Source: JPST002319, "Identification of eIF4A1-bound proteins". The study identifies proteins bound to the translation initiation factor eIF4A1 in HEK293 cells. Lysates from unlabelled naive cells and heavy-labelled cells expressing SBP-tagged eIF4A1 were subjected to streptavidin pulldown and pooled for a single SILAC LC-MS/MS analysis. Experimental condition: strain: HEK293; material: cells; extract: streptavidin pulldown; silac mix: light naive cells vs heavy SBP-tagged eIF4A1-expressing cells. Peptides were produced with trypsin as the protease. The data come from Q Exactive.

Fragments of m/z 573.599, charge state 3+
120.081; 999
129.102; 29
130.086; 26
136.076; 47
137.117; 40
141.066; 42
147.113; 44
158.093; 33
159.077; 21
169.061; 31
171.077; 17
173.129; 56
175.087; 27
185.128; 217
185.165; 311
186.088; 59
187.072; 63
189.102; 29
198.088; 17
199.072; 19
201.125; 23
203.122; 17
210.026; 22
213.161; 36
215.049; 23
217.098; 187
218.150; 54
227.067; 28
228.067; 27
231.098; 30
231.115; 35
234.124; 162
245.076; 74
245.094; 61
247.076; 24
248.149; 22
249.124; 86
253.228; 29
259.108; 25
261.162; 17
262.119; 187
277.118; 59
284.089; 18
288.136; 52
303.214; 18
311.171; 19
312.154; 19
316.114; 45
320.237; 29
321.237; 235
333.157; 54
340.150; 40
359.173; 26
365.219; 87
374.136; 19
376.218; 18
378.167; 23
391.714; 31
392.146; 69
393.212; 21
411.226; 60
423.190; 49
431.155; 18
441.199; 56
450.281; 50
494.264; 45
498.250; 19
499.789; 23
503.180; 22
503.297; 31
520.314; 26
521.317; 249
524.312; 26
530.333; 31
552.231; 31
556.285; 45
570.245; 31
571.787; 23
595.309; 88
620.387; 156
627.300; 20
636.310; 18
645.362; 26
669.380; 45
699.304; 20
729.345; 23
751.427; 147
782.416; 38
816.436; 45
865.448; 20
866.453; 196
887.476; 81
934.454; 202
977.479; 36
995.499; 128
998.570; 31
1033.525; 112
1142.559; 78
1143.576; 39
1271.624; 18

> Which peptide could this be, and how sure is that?
1) FNADEFEDMVAEK[+8.0142]R[+10.0083], 0.99

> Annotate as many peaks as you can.
185.128 y1 | 321.237 y2 | 450.281 y3 | 521.317 y4 | 261.162 y4++ | 620.387 y5 | 751.427 y6 | 376.218 y6++ | 866.453 y7 | 995.499 y8 | 498.250 y8++ | 1142.559 y9 | 571.787 y9++ | 636.310 y10++ | 729.345 y12++ | 262.119 b2 | 333.157 b3 | 977.479 y8-H2O | 627.300 y10-H2O++ | 245.094 b2-NH3 | 431.155 b4-NH3 | 234.124 a2 | 158.093 int. NA-CO | 159.077 int. AD-CO | 186.088 int. NA | 187.072 int. AD | 203.122 int. MV-CO | 227.067 int. DE-H2O | 231.115 int. MV | 245.076 int. DE | 247.076 int. DM | 249.124 int. EF-CO | 259.108 int. EF-H2O | 277.118 int. EF | 316.114 int. ADE | 374.136 int. DEF-H2O | 392.146 int. DEF | 120.081 imm(F)

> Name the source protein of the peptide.
Large ribosomal subunit protein uL16 (RPL10, P27635), residues 176 to 189.

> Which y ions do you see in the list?
y1, y2, y3, y4, y5, y6, y7, y8, y9, y10 and y12.

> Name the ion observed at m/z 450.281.
m/z 450.281 represents y3, namely the last 3 residues (EKR), charge 1+.

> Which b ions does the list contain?
b2 and b3.